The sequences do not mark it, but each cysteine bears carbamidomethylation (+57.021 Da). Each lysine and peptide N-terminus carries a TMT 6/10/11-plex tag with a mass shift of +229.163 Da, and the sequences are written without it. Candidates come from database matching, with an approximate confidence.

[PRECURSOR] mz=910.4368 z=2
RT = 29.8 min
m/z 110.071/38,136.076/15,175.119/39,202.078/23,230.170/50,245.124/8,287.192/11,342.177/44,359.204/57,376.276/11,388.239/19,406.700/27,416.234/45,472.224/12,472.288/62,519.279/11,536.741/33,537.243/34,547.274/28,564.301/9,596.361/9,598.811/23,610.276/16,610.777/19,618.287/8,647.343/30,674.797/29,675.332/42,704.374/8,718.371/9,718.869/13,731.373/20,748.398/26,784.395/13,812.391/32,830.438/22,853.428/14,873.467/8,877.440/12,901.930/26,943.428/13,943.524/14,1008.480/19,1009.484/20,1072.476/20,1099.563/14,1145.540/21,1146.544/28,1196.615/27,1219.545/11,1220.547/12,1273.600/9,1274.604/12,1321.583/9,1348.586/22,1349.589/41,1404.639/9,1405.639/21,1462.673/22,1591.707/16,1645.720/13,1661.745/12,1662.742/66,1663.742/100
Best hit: GEMQHMEFEIPSR
Match confidence: confident, 99%
Formula: C75[13C]4H123N20[15N]O24S2 | Calculated monoisotopic mass: 1818.8596 Da | Explained intensity: 61% | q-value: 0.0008 | Residues whose order the peaks leave open: P11-S12
Peaks accounted for: {"110.071": "immonium H", "175.119": "y1", "230.170": "intact tag", "245.124": "y2-NH3", "287.192": "b1", "342.177": "y3-NH3", "359.204": "y3", "388.239": "a2", "416.234": "b2", "472.224": "b6^2", "472.288": "y4", "519.279": "a3", "536.741": "b7^2", "537.243": "b7^2+i", "547.274": "b3", "610.276": "b8^2", "610.777": "b8^2+i", "674.797": "b9^2", "675.332": "b4", "731.373": "y6-NH3", "748.398": "y6", "784.395": "a5", "812.391": "b5", "877.440": "y7", "901.930": "precursor-NH3^2", "943.428": "b6", "1008.480": "y8", "1009.484": "y8+i", "1072.476": "b7", "1145.540": "y9", "1146.544": "y9+i", "1219.545": "b8", "1220.547": "b8+i", "1273.600": "y10", "1274.604": "y10+i", "1348.586": "b9", "1404.639": "y11"}

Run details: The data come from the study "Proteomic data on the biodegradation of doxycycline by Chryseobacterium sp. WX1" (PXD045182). Source organism: Chryseobacterium sp. P567. Conditions of this sample: strain: WX1; material: cells; time: 24 h; medium: doxycycline degradation medium. Protease for the digest: trypsin. The instrument in this experiment was Orbitrap Exploris 480; ions were fragmented by HCD.